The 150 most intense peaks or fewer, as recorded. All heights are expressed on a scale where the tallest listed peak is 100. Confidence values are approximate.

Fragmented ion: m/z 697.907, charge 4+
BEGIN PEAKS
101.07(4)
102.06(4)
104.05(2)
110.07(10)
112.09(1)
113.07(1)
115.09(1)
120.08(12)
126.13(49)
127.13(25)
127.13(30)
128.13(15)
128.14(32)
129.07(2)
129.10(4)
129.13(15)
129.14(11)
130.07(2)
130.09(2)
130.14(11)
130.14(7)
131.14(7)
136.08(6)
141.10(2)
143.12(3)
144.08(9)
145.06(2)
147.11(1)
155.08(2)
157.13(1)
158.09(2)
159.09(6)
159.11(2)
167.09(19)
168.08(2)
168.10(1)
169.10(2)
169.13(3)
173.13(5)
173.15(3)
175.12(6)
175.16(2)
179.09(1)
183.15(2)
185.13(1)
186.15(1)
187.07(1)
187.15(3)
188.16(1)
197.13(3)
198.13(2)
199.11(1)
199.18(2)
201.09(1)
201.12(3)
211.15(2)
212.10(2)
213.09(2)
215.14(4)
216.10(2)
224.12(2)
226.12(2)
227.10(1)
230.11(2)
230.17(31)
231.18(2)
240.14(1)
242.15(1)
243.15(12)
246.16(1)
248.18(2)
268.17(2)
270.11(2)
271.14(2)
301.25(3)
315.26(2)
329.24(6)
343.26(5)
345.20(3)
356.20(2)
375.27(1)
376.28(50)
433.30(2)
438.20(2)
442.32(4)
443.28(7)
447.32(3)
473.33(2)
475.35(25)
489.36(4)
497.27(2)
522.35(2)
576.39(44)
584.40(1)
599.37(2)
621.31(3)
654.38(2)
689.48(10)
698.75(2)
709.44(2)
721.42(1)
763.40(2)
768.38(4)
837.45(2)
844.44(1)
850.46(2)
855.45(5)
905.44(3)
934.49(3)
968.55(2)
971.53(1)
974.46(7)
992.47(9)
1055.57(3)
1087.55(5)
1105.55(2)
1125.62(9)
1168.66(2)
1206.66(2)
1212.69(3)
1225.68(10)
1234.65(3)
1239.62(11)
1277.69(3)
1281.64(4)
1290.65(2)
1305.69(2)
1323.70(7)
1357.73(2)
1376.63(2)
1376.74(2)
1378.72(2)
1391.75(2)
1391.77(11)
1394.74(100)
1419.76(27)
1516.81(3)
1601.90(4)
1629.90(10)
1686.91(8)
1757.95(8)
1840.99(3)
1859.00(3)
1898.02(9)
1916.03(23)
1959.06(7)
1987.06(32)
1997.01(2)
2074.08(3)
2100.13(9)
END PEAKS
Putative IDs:
  (tmt)-VNPNGSGISLGH(cam)PIGATGALITVK(tmt) (0.90)
Matched intensity: 61%
Bonds covered: 20 of 23
From protein: Beta-ketothiolase BktB (bktB, Q0KBP1)
Neutral mass: 2787.599 Da
Order taken from the database: P3-N4, G5-G7
Explained peaks:
- GA-CO internal, 101.07
- Imm-H, 110.07
- tag reporter, 126.13
- tag reporter, 127.13
- tag reporter, 127.13
- tag reporter, 128.13
- tag reporter, 128.14
- GA internal, 129.07
- tag reporter, 129.13
- tag reporter, 129.14
- tag reporter, 130.14
- tag reporter, 130.14
- tag reporter, 131.14
- GS internal, 145.06
- AL-CO internal, 157.13
- IS-CO internal, 173.13
- PI-CO internal, 183.15
- AL internal, 185.13
- IT-CO internal, 187.15
- IT-H2O internal, 197.13
- IS internal, 201.12
- PI internal, 211.15
- NP internal, 212.10
- IT internal, 215.14
- GAT internal, 230.11
- tag ion, 230.17
- tag ion isotope, 231.18
- IGA internal, 242.15
- PIG internal, 268.17
- a1, 301.25
- b1, 329.24
- y1, 376.28
- b2, 443.28
- y2, 475.35
- PIGATG internal, 497.27
- y3, 576.39
- b4, 654.38
- y4, 689.48
- b7-H2O, 837.45
- b7, 855.45
- b8, 968.55
- b9, 1055.57
- b10, 1168.66
- b11, 1225.68
- a12, 1391.77
- b12, 1419.76
- b13, 1516.81
- a14, 1601.90
- b14, 1629.90
- b15, 1686.91
- b16, 1757.95
- b17-H2O, 1840.99
- b17, 1859.00
- b18-H2O, 1898.02
- b18, 1916.03
- a19, 1959.06
- b19, 1987.06
- b20, 2100.13

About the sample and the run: The sample comes from Cupriavidus necator H16. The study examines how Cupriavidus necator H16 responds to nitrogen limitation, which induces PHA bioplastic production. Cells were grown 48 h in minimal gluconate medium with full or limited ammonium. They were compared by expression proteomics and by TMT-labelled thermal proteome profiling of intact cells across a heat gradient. Sample details: strain: H16; material: cells. For digestion, trypsin was used. Mass spectrometer used: Q Exactive. The peak lists were processed by MaxQuant, which moves fragments of known charge to their 1+ m/z.